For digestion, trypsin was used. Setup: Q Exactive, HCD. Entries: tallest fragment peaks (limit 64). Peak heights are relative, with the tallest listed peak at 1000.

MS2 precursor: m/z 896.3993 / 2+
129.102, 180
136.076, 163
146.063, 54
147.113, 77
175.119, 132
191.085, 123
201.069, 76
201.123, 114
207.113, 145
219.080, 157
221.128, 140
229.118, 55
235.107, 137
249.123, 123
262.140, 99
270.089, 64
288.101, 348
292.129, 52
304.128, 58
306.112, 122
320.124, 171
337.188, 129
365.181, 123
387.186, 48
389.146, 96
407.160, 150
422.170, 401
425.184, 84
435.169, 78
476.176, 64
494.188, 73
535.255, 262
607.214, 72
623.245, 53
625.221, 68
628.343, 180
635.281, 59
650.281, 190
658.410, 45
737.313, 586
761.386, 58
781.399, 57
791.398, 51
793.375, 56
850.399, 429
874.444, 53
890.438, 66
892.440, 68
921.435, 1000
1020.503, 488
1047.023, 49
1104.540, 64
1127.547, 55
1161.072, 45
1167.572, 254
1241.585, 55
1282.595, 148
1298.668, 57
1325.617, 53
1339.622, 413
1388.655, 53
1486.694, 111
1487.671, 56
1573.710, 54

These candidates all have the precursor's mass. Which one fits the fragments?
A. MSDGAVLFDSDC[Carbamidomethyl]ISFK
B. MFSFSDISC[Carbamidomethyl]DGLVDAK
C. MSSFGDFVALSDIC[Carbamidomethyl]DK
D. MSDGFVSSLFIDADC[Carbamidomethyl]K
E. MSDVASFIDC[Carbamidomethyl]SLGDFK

Final answer: C, MSSFGDFVALSDIC[Carbamidomethyl]DK.

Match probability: 99%
Peaks accounted for: y8 at 921.435, y6 at 737.313, y9 at 1020.503, y7 at 850.399, y12 at 1339.622, y3 at 422.170, b3-18 at 288.101, y4 at 535.255, y10 at 1167.572, y5 at 650.281, y1-18 at 129.102, int. FGD at 320.124, b2 at 219.080, y11 at 1282.595, int. SF-28 at 207.113, int. SF at 235.107, a2 at 191.085, b3 at 306.112, int. LS at 201.123, y13 at 1486.694, y2 at 262.140, int. DIC[Carbamidomethyl] at 389.146, b4-18 at 435.169, y1 at 147.113, b2-18 at 201.069, b6-18 at 607.214, int. DI at 229.118, y14 at 1573.710, int. SFG at 292.129, int. ALSD at 387.186